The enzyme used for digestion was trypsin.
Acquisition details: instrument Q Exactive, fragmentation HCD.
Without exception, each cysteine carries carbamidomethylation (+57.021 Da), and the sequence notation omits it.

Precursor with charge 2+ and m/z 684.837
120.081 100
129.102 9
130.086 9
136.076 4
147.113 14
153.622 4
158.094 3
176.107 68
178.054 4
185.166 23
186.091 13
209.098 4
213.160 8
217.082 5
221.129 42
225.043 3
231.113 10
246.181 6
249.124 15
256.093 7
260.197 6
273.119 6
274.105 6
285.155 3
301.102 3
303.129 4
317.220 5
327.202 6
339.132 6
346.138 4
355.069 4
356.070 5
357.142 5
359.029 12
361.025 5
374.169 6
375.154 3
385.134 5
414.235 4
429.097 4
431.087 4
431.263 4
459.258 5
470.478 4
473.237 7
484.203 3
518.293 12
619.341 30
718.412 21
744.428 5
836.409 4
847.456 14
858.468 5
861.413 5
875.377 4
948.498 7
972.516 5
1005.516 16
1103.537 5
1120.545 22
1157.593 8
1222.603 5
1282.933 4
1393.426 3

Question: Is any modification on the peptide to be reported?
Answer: None.

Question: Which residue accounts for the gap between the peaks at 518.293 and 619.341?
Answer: Delta = 101.048; match: threonine (T) (residue mass 101.048).

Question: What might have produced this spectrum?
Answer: FTDGTEVTSNAVK
Reliability: almost certain

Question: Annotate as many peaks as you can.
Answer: 120.081 [Imm-F]; 129.102 [y1-18]; 130.086 [y1-17]; 147.113 [y1]; 217.082 [internal TD]; 221.129 [a2]; 231.113 [b2-18]; 246.181 [y2]; 249.124 [b2]; 256.093 [internal TDG-18]; 273.119 [internal SNA]; 274.105 [internal TDG]; 285.155 [internal NAV]; 303.129 [internal TSN]; 317.220 [y3]; 346.138 [b3-18]; 374.169 [internal TSNA]; 375.154 [internal TDGT]; 414.235 [y4-17]; 431.263 [y4]; 518.293 [y5]; 619.341 [y6]; 718.412 [y7]; 847.456 [y8]; 948.498 [y9]; 1005.516 [y10]; 1103.537 [y11-17]; 1120.545 [y11]

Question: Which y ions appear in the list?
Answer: y1, y2, y3, y4, y5, y6, y7, y8, y9, y10 and y11.